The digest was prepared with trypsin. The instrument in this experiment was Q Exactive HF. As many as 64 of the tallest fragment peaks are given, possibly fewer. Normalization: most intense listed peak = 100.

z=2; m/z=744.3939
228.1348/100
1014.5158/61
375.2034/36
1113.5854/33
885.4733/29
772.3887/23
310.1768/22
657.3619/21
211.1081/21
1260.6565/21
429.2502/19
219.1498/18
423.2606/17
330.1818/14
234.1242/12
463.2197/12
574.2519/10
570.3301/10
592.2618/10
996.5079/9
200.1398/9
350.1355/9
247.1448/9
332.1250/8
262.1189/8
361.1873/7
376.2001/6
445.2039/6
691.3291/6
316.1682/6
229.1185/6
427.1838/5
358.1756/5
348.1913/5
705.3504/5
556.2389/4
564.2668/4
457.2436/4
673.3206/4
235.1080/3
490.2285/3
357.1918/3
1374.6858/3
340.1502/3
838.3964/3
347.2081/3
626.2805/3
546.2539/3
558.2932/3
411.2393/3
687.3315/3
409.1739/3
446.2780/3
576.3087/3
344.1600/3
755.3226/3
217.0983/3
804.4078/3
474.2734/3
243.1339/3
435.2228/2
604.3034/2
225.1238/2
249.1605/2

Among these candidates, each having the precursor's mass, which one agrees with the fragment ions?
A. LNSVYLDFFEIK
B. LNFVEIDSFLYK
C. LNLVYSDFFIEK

Option B. Matched b and y ions by option: 3 for A, 13 for B and 3 for C.

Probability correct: 99%
Peaks accounted for:
ion	m/z
a2	200.1398
b2-NH3	211.1081
int. SF-H2O	217.0983
int. FV-CO	219.1498
int. EI-H2O	225.1238
b2	228.1348
int. VE	229.1185
int. NF-CO	234.1242
int. SF	235.1080
int. EI	243.1339
int. FV	247.1448
int. NF	262.1189
y2	310.1768
int. SFL-H2O	330.1818
int. DSF-H2O	332.1250
a3	347.2081
int. SFL	348.1913
int. DSF	350.1355
b3-H2O	357.1918
b3-NH3	358.1756
int. NFV	361.1873
b3	375.2034
y3	423.2606
a4	446.2780
b4-NH3	457.2436
int. IDSF	463.2197
b4	474.2734
int. NFVE	490.2285
y4	570.3301
y5	657.3619
y6	772.3887
y7	885.4733
y8-H2O	996.5079
y8	1014.5158
y9	1113.5854
y10	1260.6565
y11	1374.6858